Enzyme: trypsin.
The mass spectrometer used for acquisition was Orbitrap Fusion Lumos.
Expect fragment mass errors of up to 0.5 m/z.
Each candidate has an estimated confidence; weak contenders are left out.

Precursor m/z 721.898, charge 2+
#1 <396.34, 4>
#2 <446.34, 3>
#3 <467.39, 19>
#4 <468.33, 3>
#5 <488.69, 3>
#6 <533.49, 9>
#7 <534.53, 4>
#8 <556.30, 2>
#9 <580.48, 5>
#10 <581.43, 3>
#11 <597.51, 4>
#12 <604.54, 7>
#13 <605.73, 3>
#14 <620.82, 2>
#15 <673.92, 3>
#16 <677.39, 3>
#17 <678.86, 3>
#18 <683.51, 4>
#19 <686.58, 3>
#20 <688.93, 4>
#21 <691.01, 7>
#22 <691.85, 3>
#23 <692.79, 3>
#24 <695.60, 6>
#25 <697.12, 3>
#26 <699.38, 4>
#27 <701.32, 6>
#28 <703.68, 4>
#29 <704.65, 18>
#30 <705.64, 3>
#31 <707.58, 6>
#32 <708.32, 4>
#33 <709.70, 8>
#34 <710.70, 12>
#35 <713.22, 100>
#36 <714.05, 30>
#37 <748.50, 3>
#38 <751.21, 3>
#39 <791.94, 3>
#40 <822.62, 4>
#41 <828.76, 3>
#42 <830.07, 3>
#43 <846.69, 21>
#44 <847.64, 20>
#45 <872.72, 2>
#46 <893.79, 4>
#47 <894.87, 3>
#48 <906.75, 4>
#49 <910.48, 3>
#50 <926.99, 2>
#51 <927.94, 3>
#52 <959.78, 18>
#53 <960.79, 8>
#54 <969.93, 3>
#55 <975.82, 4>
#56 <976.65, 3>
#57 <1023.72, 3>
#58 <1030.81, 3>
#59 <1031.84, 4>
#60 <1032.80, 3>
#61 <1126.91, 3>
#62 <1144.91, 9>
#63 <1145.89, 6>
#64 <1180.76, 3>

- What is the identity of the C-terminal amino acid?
  Lysine, symbol K.

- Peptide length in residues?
  Number of residues: 14.

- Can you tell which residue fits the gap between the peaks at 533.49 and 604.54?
  They sit 71.05 apart, and that matches alanine (A) (residue mass 71.04).

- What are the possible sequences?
  QGINAIELASEGLK (0.99)

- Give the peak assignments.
  y5 533.49, y6 +A 604.54, y8 +EL 846.69, y9 +I 959.78, y10 +A 1030.81, y11 +N 1144.91, b6 597.51, b4-NH3 396.34, b5-NH3 467.39, b6-NH3 580.48, b8-NH3 822.62, prec-H2O++ 713.22, b5-NH3 iso1 468.33, y5 iso1 534.53, y6 iso1 605.73, y9 iso1 960.79, y11 iso1 1145.89

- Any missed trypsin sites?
  No missed sites.

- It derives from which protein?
  Peptidase M20 dimerisation domain-containing protein (SELMODRAFT_114521, D8SDD4), residues 221 to 234 (not unique: other genes encoding it, 1).

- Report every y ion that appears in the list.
  y5, y6, y8, y9, y10 and y11.